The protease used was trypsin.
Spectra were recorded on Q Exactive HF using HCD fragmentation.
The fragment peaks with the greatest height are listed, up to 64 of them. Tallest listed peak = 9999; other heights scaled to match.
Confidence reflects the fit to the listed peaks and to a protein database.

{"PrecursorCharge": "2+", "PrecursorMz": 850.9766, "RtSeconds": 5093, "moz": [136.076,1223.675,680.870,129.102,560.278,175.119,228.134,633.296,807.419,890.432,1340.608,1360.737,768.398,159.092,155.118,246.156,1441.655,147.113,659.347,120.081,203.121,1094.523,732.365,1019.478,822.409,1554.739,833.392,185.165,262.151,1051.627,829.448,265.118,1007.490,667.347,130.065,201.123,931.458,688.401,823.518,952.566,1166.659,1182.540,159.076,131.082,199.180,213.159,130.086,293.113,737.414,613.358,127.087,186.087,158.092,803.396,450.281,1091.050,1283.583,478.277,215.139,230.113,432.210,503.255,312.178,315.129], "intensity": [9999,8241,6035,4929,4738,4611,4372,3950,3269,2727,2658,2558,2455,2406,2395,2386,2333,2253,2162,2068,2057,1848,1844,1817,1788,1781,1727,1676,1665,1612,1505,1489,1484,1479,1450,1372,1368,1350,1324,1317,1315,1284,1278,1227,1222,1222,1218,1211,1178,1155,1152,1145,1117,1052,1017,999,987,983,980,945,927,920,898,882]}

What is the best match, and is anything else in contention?
LNIHGDVELTHLAIR
Match confidence: 0.99

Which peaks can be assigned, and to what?
y1-NH3+ (158.092), y1+ (175.119), b2+ (228.134), a4+ (450.281), b4+ (478.277), b6-NH3+ (633.296), y12++ (680.870), b7-NH3+ (732.365), y13++ (737.414), y7+ (823.518), y8+ (952.566), y9+ (1051.627), y10+ (1166.659), y11+ (1223.675), y12+ (1360.737)